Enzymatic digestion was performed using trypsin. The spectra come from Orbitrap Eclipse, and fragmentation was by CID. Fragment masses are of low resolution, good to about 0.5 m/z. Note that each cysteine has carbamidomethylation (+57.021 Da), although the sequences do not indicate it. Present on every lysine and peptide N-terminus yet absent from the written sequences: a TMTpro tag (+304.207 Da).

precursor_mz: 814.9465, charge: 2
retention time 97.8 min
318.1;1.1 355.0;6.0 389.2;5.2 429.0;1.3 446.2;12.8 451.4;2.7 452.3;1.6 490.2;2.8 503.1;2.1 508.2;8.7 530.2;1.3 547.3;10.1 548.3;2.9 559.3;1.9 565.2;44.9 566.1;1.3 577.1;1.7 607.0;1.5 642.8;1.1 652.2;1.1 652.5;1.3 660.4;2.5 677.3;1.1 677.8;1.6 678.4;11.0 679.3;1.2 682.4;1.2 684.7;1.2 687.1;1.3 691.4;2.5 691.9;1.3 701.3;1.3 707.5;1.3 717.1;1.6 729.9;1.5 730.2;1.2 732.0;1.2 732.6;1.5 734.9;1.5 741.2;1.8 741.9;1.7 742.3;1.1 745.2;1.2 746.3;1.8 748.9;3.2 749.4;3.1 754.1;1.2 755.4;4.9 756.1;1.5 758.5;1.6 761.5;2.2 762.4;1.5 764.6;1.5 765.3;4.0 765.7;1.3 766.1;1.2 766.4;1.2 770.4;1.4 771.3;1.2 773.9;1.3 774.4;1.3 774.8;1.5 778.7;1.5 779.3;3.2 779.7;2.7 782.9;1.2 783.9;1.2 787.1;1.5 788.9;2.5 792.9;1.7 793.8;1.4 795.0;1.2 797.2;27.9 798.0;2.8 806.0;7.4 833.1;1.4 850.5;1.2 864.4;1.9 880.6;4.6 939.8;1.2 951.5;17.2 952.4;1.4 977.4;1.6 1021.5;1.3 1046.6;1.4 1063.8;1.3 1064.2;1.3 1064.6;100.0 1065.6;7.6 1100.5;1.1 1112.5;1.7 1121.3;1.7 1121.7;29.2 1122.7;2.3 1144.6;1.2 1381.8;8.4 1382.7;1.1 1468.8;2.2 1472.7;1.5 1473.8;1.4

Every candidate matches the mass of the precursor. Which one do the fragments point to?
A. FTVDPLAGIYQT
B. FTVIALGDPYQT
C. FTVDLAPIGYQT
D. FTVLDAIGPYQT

FTVLDAIGPYQT (D). Matched b and y ions: 7 for A, 9 for B, 8 for C and 14 for D.

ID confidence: 99%
What each peak is: 508.2 [y4] | 565.2 [y5] | 678.4 [y6] | 749.4 [y7] | 880.6 [b5] | 951.5 [b6] | 1064.6 [b7] | 1121.7 [b8] | 1381.8 [b10] | 490.2 [y4-H2O] | 547.3 [y5-H2O] | 660.4 [y6-H2O] | 806.0 [precursor-H2O++] | 566.1 [y5 M+1] | 679.3 [y6 M+1] | 952.4 [b6 M+1] | 1065.6 [b7 M+1] | 1122.7 [b8 M+1] | 1382.7 [b10 M+1]